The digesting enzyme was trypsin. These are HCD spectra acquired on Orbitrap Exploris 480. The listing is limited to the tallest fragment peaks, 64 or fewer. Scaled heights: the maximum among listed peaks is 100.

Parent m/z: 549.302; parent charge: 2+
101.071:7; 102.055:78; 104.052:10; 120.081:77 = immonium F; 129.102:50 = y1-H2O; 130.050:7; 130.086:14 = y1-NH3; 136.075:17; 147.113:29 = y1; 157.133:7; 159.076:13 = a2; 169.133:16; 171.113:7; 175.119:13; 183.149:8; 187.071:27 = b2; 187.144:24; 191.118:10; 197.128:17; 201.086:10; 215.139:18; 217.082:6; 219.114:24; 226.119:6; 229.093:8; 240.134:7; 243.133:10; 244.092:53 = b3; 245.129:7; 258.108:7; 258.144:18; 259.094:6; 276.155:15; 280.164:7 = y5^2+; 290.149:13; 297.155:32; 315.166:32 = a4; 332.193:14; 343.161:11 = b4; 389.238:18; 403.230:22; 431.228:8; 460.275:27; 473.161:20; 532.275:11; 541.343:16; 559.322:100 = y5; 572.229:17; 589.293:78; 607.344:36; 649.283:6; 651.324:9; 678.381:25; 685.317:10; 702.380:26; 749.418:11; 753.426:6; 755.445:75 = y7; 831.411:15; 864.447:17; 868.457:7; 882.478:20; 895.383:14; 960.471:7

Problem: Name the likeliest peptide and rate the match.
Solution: {"ADGVPVPPAFK": 0.98}
Another precursor seems to contribute: M[Oxidation]VKEFEDAAFALEK, 3+, precursor 548.60. Ions: 276.155: y2, 389.238: y3, 460.275: y4, 607.344: y5, 678.381: y6, 749.418: y7, 864.447: y8, 895.383: b7